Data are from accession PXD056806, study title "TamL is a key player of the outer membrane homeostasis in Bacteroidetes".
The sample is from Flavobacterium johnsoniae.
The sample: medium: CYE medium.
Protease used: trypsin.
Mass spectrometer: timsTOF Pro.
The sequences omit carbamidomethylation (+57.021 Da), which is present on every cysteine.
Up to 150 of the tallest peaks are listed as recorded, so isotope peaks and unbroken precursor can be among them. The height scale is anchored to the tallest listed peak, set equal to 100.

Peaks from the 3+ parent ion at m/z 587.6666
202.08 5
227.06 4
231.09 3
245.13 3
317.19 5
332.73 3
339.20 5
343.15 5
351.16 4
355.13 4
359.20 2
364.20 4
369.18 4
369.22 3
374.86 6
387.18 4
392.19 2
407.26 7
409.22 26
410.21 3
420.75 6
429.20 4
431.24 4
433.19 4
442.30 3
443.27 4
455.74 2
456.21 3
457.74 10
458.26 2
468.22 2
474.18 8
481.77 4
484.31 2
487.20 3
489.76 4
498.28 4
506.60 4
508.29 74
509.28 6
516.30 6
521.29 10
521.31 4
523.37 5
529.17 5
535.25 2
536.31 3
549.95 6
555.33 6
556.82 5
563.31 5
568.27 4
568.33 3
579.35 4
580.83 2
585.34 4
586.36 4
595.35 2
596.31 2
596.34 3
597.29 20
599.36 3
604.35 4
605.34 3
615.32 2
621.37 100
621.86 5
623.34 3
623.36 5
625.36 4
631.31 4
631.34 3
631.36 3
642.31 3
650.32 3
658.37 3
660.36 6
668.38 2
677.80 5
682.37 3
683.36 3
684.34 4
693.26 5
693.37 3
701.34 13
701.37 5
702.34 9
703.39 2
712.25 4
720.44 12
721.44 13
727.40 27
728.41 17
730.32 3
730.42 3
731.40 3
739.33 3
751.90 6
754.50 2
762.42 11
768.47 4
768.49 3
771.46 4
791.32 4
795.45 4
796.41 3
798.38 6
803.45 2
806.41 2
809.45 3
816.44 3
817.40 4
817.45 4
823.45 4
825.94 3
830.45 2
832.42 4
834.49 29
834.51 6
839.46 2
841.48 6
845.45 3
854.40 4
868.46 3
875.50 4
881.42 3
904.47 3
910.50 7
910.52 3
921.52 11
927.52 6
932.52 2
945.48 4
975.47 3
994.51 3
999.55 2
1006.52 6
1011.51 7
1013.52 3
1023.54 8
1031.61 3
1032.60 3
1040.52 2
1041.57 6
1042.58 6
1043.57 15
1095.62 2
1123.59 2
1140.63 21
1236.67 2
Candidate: LIKEENLSNVLVFSR
How sure: 0.99
Mods: none | Molecular formula: C79H133N21O24 | Precursor error: -3.0 ppm | Matched intensity: 42% | Bonds covered: 8 of 14 | Source protein: DEAD-box ATP-dependent RNA helicase RhpA (SAMN05444388_10243, A0A1M5ICJ9) | Protein positions: 239-253 | Neutral mass: 1759.978 Da
Assigned peaks: 245.13 [y2-NH3], 364.20 [b6²⁺], 392.19 [y3-NH3], 409.22 [y3], 420.75 [b7²⁺], 484.31 [b4], 508.29 [y4], 521.29 [b9²⁺], 595.35 [b5-H2O], 604.35 [y5-NH3], 621.37 [y5], 668.38 [b12-NH3²⁺], 720.44 [y6], 727.40 [b6], 728.41 [b6 M+1], 817.45 [y7-NH3], 823.45 [b7-NH3], 834.49 [y7], 910.50 [b8-NH3], 921.52 [y8], 927.52 [b8], 1041.57 [b9], 1042.58 [b9 M+1], 1123.59 [b10-NH3], 1140.63 [b10]